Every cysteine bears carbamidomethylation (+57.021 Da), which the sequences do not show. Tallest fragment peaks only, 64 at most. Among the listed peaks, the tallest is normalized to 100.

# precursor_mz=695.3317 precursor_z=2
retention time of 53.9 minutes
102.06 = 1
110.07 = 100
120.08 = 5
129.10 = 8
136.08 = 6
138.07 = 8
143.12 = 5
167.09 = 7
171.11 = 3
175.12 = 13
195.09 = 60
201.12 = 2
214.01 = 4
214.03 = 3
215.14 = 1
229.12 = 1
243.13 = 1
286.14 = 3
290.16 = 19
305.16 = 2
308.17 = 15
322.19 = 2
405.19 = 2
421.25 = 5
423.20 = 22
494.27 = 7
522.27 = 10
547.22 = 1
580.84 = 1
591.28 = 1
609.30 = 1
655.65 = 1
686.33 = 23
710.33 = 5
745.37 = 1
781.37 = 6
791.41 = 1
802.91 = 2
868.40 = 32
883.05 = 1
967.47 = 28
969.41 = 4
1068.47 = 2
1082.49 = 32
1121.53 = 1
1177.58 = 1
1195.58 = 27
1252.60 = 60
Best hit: HGLDVSACEVFR 99%
Mods: only the fixed ones; Chemical formula: C59H92N18O19S; Precursor mass error: -1.3 ppm; Protein's organism: Mus musculus; Order taken from the database: C8-E9
What each peak is: 102.06 = immonium E, 110.07 = immonium H, 120.08 = immonium F, 143.12 = int(GL-CO), 167.09 = a2, 171.11 = int(GL), 175.12 = y1, 195.09 = b2, 201.12 = int(LD-CO), 229.12 = int(LD), 286.14 = int(GLD), 290.16 = b3-H2O, 305.16 = y2-NH3, 308.17 = b3, 322.19 = y2, 405.19 = b4-H2O, 421.25 = y3, 423.20 = b4, 494.27 = a5, 522.27 = b5, 591.28 = b6-H2O, 609.30 = b6, 686.33 = precursor-H2O^2+, 710.33 = y5, 781.37 = y6, 868.40 = y7, 967.47 = y8, 969.41 = b9, 1068.47 = b10, 1082.49 = y9, 1195.58 = y10, 1252.60 = y11

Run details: This sample is of Mus musculus origin. Recorded for this sample: material: brain lysate; extract: RNA pulldown eluate (biotin elution). Peptides were generated by digestion with trypsin. Source instrument: Q Exactive HF.